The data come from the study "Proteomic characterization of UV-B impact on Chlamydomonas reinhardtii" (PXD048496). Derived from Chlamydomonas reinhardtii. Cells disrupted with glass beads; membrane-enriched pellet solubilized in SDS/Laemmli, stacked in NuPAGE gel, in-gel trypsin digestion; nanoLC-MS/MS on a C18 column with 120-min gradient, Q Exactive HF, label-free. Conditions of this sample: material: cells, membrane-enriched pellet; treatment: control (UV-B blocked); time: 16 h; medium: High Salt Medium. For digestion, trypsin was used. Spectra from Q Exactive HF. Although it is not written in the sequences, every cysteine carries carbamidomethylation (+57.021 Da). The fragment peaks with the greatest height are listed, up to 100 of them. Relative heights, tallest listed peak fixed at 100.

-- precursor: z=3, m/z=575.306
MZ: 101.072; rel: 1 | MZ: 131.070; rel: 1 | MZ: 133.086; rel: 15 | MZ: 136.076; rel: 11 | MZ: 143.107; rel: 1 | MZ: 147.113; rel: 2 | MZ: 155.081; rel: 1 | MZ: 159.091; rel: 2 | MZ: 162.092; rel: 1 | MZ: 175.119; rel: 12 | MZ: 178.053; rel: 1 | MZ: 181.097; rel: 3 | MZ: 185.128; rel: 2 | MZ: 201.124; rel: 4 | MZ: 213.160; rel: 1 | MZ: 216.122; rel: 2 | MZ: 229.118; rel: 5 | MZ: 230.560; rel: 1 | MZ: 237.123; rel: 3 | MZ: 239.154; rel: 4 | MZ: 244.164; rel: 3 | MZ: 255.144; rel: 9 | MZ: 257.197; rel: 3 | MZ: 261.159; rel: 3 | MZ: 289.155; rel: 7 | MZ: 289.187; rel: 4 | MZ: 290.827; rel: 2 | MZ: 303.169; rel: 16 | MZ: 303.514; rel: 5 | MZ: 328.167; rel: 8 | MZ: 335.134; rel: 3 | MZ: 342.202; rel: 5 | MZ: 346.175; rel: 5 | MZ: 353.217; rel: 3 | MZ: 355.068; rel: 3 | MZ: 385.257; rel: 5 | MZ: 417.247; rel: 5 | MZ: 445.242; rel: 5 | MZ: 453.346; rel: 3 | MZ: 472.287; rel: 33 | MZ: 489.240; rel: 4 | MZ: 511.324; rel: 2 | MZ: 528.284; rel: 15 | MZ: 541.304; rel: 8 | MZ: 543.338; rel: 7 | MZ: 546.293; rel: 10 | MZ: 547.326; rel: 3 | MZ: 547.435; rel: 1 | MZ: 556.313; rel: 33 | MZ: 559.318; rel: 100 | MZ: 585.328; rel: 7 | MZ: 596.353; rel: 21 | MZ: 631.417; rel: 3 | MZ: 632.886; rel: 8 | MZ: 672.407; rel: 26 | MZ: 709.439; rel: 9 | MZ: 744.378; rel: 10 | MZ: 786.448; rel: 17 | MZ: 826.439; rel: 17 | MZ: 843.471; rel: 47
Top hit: TAPTFVTYGNLSSLPR, probability 90%
Modified residues: none
Molecular formula: C78H122N20O24
Backbone bonds with an ion: 7 of 15
Protein match: Uncharacterized protein (CHLRE_12g509750v5, A8IKI9)
Species: Chlamydomonas reinhardtii
Stretches of unproven order: T1-Y8, L14-P15
Annotation:
559.318  y5
843.471  y8
472.287  y4
672.407  y6
786.448  y7
826.439  y8-17
175.119  y1
136.076  imm(Y)
546.293  PTFVT internal
255.144  y2-17
541.304  y5-18
328.167  PTF-18 internal
445.242  PTFV internal
385.257  y3
346.175  PTF internal
201.124  VT internal
335.134  YGN internal
155.081  b2-18